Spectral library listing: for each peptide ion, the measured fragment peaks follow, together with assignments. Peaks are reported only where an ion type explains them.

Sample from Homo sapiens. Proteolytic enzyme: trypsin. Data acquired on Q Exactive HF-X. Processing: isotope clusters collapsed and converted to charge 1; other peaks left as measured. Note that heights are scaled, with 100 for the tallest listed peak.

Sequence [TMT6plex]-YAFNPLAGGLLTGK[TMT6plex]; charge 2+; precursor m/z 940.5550
mz = 1880.104, I = 52, id = p
mz = 1155.729, I = 33, id = y10
mz = 1120.599, I = 6, id = b9
mz = 1006.558, I = 7, id = b7
mz = 946.595, I = 9, id = y8 iso1
mz = 945.595, I = 9, id = y8
mz = 935.512, I = 15, id = b6
mz = 874.556, I = 21, id = y7
mz = 822.436, I = 6, id = b5
mz = 817.535, I = 9, id = y6
mz = 725.383, I = 48, id = b4
mz = 697.387, I = 8, id = a4
mz = 647.429, I = 14, id = y4
mz = 611.339, I = 28, id = b3
mz = 583.344, I = 10, id = a3
mz = 534.345, I = 19, id = y3
mz = 464.271, I = 31, id = b2
mz = 436.276, I = 9, id = a2
mz = 433.298, I = 20, id = y2
mz = 393.233, I = 30, id = b1
mz = 376.276, I = 32, id = y1
mz = 365.238, I = 11, id = a1
mz = 230.170, I = 100, id = whole tag
mz = 212.103, I = 3, id = int. NP
mz = 136.076, I = 6, id = immonium Y
mz = 120.081, I = 19, id = immonium F
Reliability: almost certain, 99%

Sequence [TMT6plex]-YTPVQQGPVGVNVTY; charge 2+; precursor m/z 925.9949
mz = 1256.682, I = 13, id = b10
mz = 1199.664, I = 14, id = b9
mz = 1171.668, I = 14, id = a9
mz = 1003.541, I = 100, id = b7
mz = 986.517, I = 9, id = b7-NH3
mz = 946.520, I = 28, id = b6
mz = 818.462, I = 65, id = b5
mz = 790.468, I = 9, id = a5
mz = 690.402, I = 59, id = b4
mz = 662.408, I = 14, id = a4
mz = 591.335, I = 50, id = b3
mz = 494.282, I = 57, id = b2
mz = 393.234, I = 24, id = b1
mz = 370.208, I = 14, id = int. VGVN
mz = 325.187, I = 8, id = int. PVQ
mz = 315.166, I = 9, id = int. NVT
mz = 283.129, I = 26, id = y2
mz = 271.140, I = 24, id = int. GVN
mz = 254.150, I = 20, id = int. GPV
mz = 230.170, I = 54, id = whole tag
mz = 182.081, I = 10, id = y1
mz = 136.076, I = 16, id = immonium Y
mz = 101.071, I = 12, id = immonium Q
Reliability: almost certain, 99%

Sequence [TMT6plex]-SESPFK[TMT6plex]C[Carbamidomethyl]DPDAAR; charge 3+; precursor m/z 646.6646
mz = 1937.976, I = 90, id = p
mz = 1692.830, I = 5, id = b11
mz = 1621.792, I = 35, id = b10
mz = 1492.737, I = 4, id = y11
mz = 1409.713, I = 95, id = b8
mz = 1294.686, I = 4, id = b7
mz = 1134.655, I = 15, id = b6
mz = 1106.659, I = 3, id = a6
mz = 877.440, I = 6, id = int. PFK[TMT6plex]C[Carbamidomethyl]D
mz = 804.330, I = 2, id = y7
mz = 533.277, I = 14, id = b3
mz = 529.273, I = 100, id = y5
mz = 512.246, I = 5, id = y5-NH3
mz = 505.281, I = 4, id = a3
mz = 446.245, I = 12, id = b2
mz = 418.250, I = 4, id = a2
mz = 355.161, I = 2, id = int. PDAA
mz = 317.193, I = 53, id = y3
mz = 300.166, I = 3, id = y3-NH3
mz = 289.207, I = 2, id = a1
mz = 284.124, I = 6, id = int. PDA
mz = 246.156, I = 2, id = y2
mz = 230.170, I = 38, id = whole tag
mz = 229.129, I = 4, id = y2-NH3
mz = 213.087, I = 4, id = int. DP
mz = 175.119, I = 32, id = y1
mz = 158.092, I = 7, id = y1-NH3
mz = 120.081, I = 2, id = immonium F
mz = 112.087, I = 4, id = immonium R-NH3
Reliability: almost certain, 99%